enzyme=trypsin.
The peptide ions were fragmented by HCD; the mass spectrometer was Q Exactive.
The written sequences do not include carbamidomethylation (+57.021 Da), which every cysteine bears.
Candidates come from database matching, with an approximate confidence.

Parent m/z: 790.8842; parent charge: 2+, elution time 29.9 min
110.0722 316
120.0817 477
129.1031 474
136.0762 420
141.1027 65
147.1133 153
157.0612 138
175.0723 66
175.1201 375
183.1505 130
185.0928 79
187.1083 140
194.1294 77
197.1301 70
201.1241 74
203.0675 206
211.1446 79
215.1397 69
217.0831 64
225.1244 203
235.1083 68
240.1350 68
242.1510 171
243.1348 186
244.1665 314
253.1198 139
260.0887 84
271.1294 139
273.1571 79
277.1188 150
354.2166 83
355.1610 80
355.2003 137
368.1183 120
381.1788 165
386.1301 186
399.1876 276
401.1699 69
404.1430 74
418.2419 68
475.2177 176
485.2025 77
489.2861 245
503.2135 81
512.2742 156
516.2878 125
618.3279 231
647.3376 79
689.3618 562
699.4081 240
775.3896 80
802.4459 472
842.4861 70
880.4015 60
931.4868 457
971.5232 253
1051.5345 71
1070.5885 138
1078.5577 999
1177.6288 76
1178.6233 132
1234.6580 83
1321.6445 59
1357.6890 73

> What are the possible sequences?
SDGSGVFEIAEASGVR
ID confidence: 99%

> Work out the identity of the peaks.
m/z 175.1201: y1
m/z 418.2419: y4
m/z 489.2861: y5
m/z 618.3279: y6
m/z 689.3618: y7
m/z 802.4459: y8
m/z 931.4868: y9
m/z 1078.5577: y10
m/z 1177.6288: y11
m/z 1234.6580: y12
m/z 203.0675: b2
m/z 260.0887: b3
m/z 404.1430: b5
m/z 503.2135: b6
m/z 386.1301: b5-H2O
m/z 485.2025: b6-H2O
m/z 175.0723: a2
m/z 475.2177: a6
m/z 215.1397: internal-EI-CO
m/z 225.1244: internal-EI-H2O
m/z 243.1348: internal-EI
m/z 277.1188: internal-FE
m/z 120.0817: F immonium

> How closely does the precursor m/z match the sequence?
From the calculated m/z, 790.8812, an error of +3.8 ppm follows.

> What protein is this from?
Heat shock protein 75 kDa, mitochondrial (TRAP1, Q12931), residues 233 to 248.

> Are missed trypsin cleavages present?
Zero missed sites.

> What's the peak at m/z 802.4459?
m/z: 802.4459 | Ion: y8 | Description: the last 8 residues (IAEASGVR), charge 1+